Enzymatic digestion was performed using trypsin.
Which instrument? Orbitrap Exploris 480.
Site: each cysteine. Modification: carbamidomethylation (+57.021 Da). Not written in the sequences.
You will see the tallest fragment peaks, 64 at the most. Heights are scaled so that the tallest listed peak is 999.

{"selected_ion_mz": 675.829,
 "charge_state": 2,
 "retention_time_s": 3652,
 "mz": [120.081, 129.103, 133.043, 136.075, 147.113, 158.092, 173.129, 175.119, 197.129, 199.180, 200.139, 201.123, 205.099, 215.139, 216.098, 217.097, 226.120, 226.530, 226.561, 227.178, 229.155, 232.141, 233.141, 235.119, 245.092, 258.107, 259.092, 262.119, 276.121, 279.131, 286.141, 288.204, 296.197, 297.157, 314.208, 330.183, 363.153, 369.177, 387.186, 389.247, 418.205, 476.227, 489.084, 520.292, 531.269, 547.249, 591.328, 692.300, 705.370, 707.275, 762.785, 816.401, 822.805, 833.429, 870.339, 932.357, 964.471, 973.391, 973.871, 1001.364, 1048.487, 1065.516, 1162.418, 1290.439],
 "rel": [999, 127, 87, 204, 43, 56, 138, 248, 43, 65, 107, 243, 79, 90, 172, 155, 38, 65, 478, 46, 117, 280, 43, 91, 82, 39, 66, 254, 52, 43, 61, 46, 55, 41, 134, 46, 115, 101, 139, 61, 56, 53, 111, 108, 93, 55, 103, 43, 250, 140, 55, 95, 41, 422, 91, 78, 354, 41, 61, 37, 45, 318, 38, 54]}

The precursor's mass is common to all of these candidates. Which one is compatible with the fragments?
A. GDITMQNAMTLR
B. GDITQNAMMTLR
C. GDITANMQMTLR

The answer is A. Matches (b and y ions) = 11 for A, 8 for B and 8 for C.

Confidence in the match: high
Peaks accounted for: 158.092 is y1-NH3+ | 175.119 is y1+ | 286.141 is b3+ | 288.204 is y2+ | 369.177 is b4-H2O+ | 387.186 is b4+ | 389.247 is y3+ | 520.292 is y4+ | 591.328 is y5+ | 705.370 is y6+ | 816.401 is y7-NH3+ | 833.429 is y7+ | 964.471 is y8+ | 1048.487 is y9-NH3+ | 1065.516 is y9+